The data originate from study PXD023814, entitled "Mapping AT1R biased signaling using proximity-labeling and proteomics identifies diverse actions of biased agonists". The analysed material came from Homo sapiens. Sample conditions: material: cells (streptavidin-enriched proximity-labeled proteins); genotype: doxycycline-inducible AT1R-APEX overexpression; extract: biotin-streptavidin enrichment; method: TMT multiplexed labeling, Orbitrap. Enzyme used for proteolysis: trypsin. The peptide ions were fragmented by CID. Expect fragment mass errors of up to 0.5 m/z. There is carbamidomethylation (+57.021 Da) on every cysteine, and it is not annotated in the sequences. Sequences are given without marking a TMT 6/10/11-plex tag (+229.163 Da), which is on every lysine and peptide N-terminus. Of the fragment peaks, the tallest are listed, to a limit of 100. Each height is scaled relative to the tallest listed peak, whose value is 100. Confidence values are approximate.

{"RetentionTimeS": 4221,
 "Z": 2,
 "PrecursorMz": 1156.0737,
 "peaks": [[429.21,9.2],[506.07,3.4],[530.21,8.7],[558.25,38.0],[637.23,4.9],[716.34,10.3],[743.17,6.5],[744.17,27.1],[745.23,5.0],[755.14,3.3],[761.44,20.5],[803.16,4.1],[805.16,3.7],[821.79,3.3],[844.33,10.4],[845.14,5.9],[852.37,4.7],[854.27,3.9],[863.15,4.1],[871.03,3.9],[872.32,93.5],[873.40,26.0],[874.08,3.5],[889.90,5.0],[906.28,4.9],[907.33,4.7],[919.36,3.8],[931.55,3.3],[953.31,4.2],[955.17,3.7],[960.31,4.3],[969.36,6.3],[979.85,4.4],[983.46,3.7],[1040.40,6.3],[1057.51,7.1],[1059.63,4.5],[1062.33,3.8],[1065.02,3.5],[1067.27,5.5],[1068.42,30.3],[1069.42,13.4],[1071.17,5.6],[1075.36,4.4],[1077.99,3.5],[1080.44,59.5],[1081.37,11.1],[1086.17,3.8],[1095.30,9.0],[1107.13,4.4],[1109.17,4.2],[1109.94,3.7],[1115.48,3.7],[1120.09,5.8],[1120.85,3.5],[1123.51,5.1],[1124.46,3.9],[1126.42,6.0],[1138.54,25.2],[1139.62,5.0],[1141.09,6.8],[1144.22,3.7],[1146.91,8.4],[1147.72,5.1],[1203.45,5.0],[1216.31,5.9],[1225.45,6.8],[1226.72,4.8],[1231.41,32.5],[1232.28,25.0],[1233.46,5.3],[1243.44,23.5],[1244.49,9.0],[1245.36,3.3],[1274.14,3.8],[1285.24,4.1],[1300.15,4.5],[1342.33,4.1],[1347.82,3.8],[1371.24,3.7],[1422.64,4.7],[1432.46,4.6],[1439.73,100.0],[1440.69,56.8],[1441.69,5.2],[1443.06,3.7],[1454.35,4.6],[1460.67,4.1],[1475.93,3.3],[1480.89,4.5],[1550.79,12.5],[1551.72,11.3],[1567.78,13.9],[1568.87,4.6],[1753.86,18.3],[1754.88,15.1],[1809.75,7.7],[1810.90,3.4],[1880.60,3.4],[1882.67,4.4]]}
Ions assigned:
y5+: 637.23
y7+: 852.37
y8+: 983.46
y9+: 1080.44
y10+: 1243.44
y12+: 1439.73
y13+: 1567.78
y14+: 1753.86
y15+: 1882.67
b2+: 429.21
b3+: 558.25
b4+: 744.17
b5+: 872.32
b6+: 969.36
b7+: 1068.42
b8+: 1231.41
y4-H2O+: 506.07
y10-H2O+: 1225.45
y12-NH3+: 1422.64
y13-NH3+: 1550.79
b5-H2O+: 854.27
a3+: 530.21
a4+: 716.34
a5+: 844.33
p-H2O++: 1146.91
b4+ isotope: 745.23
b5+ isotope: 873.40
b7+ isotope: 1069.42
y9+ isotope: 1081.37
b8+ isotope: 1232.28
y10+ isotope: 1244.49
y12+ isotope: 1440.69
y13-NH3+ isotope: 1551.72
y13+ isotope: 1568.87
y14+ isotope: 1754.88
Peptide: AQEWQPVYPMSQLSFDR (prob. 0.99)
PTMs: only the fixed ones; Chemical formula: C102[13C]4H156N25[15N]O30S; Explained intensity: 68%; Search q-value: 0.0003; Observed mass: 2310.133 Da